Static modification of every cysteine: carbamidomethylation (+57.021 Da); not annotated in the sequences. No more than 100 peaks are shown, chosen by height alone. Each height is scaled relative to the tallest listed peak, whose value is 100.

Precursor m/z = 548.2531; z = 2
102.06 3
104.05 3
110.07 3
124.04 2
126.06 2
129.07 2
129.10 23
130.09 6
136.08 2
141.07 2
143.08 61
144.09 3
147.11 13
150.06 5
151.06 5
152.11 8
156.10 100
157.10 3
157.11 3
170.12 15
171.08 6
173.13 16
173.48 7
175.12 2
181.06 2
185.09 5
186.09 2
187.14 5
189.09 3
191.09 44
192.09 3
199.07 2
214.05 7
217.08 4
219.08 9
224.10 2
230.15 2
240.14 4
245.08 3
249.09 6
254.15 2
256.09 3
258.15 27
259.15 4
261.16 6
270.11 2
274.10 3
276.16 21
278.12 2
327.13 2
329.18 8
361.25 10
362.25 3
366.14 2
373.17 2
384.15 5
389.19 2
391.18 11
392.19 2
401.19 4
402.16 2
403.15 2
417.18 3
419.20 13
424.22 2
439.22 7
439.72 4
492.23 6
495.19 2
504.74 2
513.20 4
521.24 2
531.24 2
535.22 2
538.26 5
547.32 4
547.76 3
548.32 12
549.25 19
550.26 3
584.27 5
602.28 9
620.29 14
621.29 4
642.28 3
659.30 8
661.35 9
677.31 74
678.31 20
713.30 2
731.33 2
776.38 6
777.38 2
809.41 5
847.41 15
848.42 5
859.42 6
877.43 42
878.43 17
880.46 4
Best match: SMK[+72.0211]GAGTDEK
Assignment confidence: probable, 90%
Modified residues: lactylation on K3
Chemical formula: C43H74N12O19S
Error: +0.2 ppm
Intensity explained: 50%
Backbone bonds with an ion: 8 of 9
Species: Mus musculus
Precursor neutral mass: 1094.492 Da
Fragment matches:
677.31,y7
191.09,a2
877.43,y8
258.15,y2-H2O
129.10,y1-H2O
276.16,y2
678.31,y7 isotope
878.43,y8 isotope
620.29,y6
419.20,b3
147.11,y1
391.18,y3
219.08,b2
602.28,y6-H2O
329.18,int(K[+72.0211]GA)
659.30,y7-H2O
439.22,y8(2+)
492.23,y4
130.09,y1-NH3
859.42,y8-H2O
439.72,y8(2+) isotope
259.15,y2-H2O isotope
621.29,y6 isotope
401.19,b3-H2O
217.08,int(TD)
102.06,imm E
274.10,int(GTD)
256.09,int(GTD-H2O)
189.09,int(TD-CO)
192.09,a2 isotope
245.08,int(DE)
104.05,imm M
531.24,y5-H2O
199.07,int(TD-H2O)
504.74,y9(2+)
129.07,int(GA)
373.17,y3-H2O
403.15,int(GTDE)
389.19,int(MK[+72.0211]G)
186.09,int(GAG)

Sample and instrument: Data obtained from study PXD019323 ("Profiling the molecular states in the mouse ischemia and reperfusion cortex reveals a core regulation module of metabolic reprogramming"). Sample source (organism): Mus musculus. The proteins were cleaved with trypsin. Fragmentation by HCD; spectra measured on Q Exactive Plus.